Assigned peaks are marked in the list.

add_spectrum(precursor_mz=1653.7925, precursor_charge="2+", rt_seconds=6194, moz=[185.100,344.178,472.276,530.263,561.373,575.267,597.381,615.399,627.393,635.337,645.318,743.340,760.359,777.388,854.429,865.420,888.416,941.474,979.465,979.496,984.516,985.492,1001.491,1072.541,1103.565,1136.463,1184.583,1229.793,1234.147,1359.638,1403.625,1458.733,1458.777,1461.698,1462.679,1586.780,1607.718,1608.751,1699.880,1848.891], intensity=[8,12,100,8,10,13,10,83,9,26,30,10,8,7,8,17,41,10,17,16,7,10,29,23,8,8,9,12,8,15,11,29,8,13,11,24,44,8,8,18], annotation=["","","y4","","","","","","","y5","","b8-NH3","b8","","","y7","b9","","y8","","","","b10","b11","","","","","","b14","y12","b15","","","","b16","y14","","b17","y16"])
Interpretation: AFAGDIANQLATDAVQIFGGYGFNTEYPVEK [90%]
Modifications: none
Calculated mass: 3305.5881 Da
Precursor mass error: -5.3 ppm
Matched intensity: 56%
Cleavages seen: 13 of 30
Observed mass: 3305.570 Da

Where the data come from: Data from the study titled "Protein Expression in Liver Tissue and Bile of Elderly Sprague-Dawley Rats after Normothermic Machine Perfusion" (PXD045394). The sample is from Rattus norvegicus. Sample details: strain: Sprague-Dawley; material: liver tissue. The proteins were cleaved with trypsin. The instrument in this experiment was impact II.